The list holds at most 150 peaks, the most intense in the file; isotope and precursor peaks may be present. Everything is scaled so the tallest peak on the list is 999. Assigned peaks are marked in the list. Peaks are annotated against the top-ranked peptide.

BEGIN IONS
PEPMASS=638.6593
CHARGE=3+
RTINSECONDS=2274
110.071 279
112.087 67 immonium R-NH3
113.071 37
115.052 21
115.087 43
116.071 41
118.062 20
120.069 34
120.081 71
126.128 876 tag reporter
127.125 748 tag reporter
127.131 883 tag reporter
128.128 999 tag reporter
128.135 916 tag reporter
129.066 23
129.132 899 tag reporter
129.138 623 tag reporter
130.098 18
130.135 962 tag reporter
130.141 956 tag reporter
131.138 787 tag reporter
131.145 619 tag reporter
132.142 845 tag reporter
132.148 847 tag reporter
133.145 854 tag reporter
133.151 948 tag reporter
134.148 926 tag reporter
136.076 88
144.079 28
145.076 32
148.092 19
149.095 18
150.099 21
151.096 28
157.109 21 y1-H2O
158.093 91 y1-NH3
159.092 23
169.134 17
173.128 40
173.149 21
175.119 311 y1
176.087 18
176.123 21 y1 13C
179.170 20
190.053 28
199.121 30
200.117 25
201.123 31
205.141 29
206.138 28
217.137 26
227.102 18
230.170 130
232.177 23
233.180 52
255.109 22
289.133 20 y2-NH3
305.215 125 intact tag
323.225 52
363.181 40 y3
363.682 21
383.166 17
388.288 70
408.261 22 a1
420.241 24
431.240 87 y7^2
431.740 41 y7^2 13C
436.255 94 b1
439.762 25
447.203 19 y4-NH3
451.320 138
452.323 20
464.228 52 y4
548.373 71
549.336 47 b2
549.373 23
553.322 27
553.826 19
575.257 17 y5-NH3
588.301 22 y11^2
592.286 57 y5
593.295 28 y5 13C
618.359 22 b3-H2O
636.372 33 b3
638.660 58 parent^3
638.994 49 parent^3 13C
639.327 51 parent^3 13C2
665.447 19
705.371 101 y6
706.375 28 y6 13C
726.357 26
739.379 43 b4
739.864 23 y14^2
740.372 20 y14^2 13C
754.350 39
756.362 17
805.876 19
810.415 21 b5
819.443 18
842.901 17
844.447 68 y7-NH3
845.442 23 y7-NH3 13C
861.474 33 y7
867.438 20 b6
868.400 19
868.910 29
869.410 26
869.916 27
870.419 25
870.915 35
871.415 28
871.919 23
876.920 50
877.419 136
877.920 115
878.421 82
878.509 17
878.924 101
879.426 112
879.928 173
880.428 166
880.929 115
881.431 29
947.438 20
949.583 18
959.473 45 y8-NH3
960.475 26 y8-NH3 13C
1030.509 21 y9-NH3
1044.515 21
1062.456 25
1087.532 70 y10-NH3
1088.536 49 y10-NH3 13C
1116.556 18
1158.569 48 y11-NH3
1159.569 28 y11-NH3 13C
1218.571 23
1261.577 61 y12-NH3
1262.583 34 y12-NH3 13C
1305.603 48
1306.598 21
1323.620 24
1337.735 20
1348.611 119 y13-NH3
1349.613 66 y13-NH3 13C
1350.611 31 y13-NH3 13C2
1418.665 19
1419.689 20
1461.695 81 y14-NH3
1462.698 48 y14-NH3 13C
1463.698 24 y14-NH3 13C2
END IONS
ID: (tmtpro)-MLSCAGADRLQTGMR, probability 99%
PTMs: a TMTpro tag on the N-terminus | Calculated mass: 1912.9606 Da | Precursor mass error: -2.4 ppm | Intensity explained: 82% | Backbone bonds with an ion: 12 of 14 | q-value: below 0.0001 | Observed mass: 1912.956 Da | Residues whose order the peaks leave open: A7-D8, G13-M14

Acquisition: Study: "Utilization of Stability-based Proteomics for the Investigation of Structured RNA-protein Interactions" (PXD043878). The analysed material came from Homo sapiens. The sample: strain: LNCaP; material: nuclear lysate. Protease used: trypsin. Peptides were fragmented with HCD and the spectra were recorded on Orbitrap Exploris 480.